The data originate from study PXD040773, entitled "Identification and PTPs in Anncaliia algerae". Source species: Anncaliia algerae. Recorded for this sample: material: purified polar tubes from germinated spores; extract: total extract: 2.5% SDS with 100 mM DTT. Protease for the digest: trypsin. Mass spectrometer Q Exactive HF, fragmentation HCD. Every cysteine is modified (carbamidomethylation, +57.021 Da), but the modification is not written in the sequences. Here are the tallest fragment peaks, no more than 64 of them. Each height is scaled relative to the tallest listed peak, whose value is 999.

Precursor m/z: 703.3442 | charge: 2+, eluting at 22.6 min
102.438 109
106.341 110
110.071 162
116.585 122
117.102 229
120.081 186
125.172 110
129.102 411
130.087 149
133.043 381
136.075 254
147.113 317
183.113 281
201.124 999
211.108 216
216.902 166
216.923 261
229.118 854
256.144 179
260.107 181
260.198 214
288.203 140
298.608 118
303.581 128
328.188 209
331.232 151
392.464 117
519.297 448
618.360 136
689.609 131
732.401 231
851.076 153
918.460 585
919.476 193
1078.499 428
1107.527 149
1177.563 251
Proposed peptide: EVVCGENVGMALK
Probability: 0.99
Chemical formula: C58H100N16O20S2 | Theoretical neutral mass: 1404.6741 Da | Explained intensity: 65% | Bonds covered: 9 of 12 | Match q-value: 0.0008 | Species: Anncaliia algerae | Order not shown by the fragments: E1-V2, G5-E6, G9-M10
Identified fragments:
mz,ion
201.124,a2
229.118,b2
918.460,y9
519.297,y5
1078.499,y10
129.102,y1-H2O
133.043,immonium C(cam)
147.113,y1
1177.563,y11
732.401,y7
211.108,b2-H2O
260.198,y2
328.188,b3
260.107,int(VC)
331.232,y3
130.087,y1-NH3
618.360,y6